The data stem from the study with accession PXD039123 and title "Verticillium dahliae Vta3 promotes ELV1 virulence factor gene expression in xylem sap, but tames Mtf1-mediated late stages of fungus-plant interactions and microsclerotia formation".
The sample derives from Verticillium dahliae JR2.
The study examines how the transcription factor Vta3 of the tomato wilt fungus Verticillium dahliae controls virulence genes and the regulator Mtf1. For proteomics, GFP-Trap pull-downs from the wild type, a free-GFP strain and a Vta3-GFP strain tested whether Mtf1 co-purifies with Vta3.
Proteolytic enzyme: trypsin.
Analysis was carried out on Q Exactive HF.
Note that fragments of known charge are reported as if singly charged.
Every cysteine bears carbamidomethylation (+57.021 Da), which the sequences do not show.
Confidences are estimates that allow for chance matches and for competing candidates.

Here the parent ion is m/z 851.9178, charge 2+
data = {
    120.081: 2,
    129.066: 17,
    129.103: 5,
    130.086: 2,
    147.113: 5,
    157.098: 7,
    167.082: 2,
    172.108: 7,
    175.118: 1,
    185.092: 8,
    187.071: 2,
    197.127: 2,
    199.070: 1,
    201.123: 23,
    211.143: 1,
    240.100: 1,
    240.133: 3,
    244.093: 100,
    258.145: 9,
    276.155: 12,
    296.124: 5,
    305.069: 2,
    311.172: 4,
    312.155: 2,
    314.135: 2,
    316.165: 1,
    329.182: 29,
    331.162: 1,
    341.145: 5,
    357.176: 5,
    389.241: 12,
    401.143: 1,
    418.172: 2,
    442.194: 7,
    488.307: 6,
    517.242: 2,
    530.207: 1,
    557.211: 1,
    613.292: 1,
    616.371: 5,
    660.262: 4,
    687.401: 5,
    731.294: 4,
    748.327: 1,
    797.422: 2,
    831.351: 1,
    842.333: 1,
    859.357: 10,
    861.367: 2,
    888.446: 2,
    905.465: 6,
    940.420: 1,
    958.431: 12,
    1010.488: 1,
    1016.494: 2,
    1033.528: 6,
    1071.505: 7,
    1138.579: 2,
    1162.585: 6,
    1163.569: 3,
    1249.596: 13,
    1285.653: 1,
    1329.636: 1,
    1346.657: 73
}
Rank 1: GADIPSEQW(diox)AQVIEK [90%]
Elemental formula: C74H115N19O27
Calculated monoisotopic mass: 1701.8210 Da
Bonds covered: 13 of 14
Protein: alcohol dehydrogenase (BJF96_g4110, A0A2J8CIU0)
Taxon: Verticillium dahliae
Measured neutral mass: 1701.821 Da
Order not shown by the fragments: G1-A2
Peak identities: 147.113 -> y1 +K, 276.155 -> y2 +E, 389.241 -> y3 +I, 488.307 -> y4 +V, 616.371 -> y5 +Q, 687.401 -> y6 +A, 905.465 -> y7 +W(diox), 1033.528 -> y8 +Q, 1162.585 -> y9 +E, 1249.596 -> y10 +S, 1346.657 -> y11 +P, 129.066 -> b2 +GA, 244.093 -> b3 +D, 357.176 -> b4 +I, 129.103 -> y1-H2O, 130.086 -> y1-NH3, 258.145 -> y2-H2O, 888.446 -> y7-NH3, 1016.494 -> y8-NH3, 1329.636 -> y11-NH3, 329.182 -> a4, 157.098 -> internal-PS-CO, 167.082 -> internal-PS-H2O, 185.092 -> internal-PS, 187.071 -> internal-AD, 211.143 -> internal-IP, 296.124 -> internal-PSE-H2O, 314.135 -> internal-PSE, 418.172 -> internal-QW(diox)A, 442.194 -> internal-PSEQ, 517.242 -> internal-W(diox)AQV, 660.262 -> internal-PSEQW(diox), 731.294 -> internal-PSEQW(diox)A